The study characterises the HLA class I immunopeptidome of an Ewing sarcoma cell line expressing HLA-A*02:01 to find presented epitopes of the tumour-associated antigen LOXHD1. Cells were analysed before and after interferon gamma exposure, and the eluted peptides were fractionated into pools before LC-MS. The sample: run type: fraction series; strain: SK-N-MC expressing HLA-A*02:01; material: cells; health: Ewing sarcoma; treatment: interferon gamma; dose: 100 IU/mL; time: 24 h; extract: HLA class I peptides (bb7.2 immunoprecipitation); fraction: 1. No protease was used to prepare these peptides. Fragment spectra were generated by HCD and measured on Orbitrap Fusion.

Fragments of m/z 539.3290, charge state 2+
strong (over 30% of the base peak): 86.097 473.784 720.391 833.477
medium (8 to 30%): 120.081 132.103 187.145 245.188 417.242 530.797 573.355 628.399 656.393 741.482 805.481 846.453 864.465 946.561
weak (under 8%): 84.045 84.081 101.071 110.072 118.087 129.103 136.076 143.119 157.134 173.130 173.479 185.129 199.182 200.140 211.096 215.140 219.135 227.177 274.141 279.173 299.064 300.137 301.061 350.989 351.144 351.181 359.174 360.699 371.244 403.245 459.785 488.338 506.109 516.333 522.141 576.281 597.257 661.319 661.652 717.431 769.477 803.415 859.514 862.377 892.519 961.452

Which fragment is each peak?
{"y1 +I": 132.103, "y2 +L": 245.188, "b4": 516.333, "b5 +G": 573.355, "b6 +M(+15.99)": 720.391, "b6 2+": 360.699, "b7 +I": 833.477, "b7 2+": 417.242, "b8 +L": 946.561, "b8 2+": 473.784, "y2-H2O": 227.177, "b6-CH4SO": 656.393, "b7-CH4SO": 769.477, "a4": 488.338, "a7": 805.481, "imm L/I": 86.097, "imm F": 120.081}

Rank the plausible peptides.
#1 RLFVGM(+15.99)ILI (99%)

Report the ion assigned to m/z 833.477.
m/z: 833.477 | Ion: b7 | Description: the first 7 residues (RLFVGMI), charge 1+

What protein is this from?
V-type proton ATPase 16 kDa proteolipid subunit c (ATP6V0C, P27449), residues 126 to 134.

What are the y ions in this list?
y1 and y2.